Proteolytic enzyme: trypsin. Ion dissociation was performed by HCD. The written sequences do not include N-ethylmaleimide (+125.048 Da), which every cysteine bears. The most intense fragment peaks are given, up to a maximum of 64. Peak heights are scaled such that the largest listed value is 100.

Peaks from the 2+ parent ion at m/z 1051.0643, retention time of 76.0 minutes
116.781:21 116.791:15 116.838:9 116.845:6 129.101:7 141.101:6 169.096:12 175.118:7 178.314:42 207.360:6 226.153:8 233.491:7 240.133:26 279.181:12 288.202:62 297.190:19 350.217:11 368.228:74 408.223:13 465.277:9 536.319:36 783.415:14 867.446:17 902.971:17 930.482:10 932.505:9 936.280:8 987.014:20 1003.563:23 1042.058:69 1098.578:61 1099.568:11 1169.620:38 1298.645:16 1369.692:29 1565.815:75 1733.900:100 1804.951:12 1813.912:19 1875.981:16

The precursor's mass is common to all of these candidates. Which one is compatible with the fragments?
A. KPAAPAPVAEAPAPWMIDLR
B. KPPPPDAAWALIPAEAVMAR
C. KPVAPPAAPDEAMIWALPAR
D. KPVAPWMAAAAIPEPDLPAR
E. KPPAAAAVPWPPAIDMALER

Choice A, KPAAPAPVAEAPAPWMIDLR. b and y ions matched in the spectrum: 23 for A, 4 for B, 5 for C, 4 for D and 9 for E.

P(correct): 99%
Peak identities:
mz,ion
1733.900,y_16
1565.815,y_14
368.228,b_4
1042.058,prec-H2O(2+)
288.202,y_2
1098.578,y_9
1169.620,y_10
536.319,b_6
1369.692,y_12
240.133,internal-PAA
1003.563,b_11
987.014,y_19(2+)
297.190,b_3
1813.912,b_18
902.971,y_17(2+)
867.446,y_16(2+)
1875.981,y_18
1298.645,y_11
783.415,y_14(2+)
408.223,internal-PAAPA
1804.951,y_17
279.181,b_3-H2O
169.096,internal-PA
350.217,b_4-H2O
930.482,y_7
932.505,b_10
465.277,b_5
226.153,b_2
175.118,y_1
141.101,internal-PA-CO